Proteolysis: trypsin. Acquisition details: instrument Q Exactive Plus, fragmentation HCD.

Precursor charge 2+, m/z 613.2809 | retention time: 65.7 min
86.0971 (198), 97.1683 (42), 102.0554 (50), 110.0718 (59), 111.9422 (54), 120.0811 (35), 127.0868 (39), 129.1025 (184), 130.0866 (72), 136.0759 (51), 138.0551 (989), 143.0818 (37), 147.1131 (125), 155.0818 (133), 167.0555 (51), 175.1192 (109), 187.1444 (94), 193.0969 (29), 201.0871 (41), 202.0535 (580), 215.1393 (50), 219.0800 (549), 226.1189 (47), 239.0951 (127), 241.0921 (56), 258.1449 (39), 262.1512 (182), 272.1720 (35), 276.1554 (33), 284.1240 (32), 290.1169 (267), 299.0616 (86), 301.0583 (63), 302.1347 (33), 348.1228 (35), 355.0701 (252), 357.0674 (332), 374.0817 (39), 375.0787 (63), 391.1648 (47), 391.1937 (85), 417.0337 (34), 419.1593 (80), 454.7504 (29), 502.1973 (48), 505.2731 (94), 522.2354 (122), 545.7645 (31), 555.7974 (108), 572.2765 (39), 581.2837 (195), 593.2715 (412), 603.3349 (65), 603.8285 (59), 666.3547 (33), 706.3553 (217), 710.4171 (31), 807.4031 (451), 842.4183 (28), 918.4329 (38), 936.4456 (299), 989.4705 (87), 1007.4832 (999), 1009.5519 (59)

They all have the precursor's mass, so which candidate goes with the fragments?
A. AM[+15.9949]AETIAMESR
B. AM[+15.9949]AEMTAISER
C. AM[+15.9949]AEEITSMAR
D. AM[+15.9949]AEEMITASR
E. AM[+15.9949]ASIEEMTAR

Option A. Matched b and y ion counts: 12 for A, 8 for B, 7 for C, 8 for D and 5 for E.

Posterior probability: 99%
Ions assigned: 86.0971 is Imm-L/I | 102.0554 is Imm-E | 155.0818 is b2-CH4SO | 175.1192 is y1 | 187.1444 is internal TI-CO | 201.0871 is internal AE | 215.1393 is internal TI | 219.0800 is b2 | 226.1189 is b3-CH4SO | 262.1512 is y2 | 284.1240 is internal AET-H2O | 290.1169 is b3 | 302.1347 is internal AET | 348.1228 is internal M[+15.9949]AE | 391.1648 is a4 | 391.1937 is y3 | 419.1593 is b4 | 502.1973 is b5-H2O | 522.2354 is y4 | 581.2837 is precursor-CH4SO 2+ | 593.2715 is y5 | 706.3553 is y6 | 807.4031 is y7 | 918.4329 is y8-H2O | 936.4456 is y8 | 989.4705 is y9-H2O | 1007.4832 is y9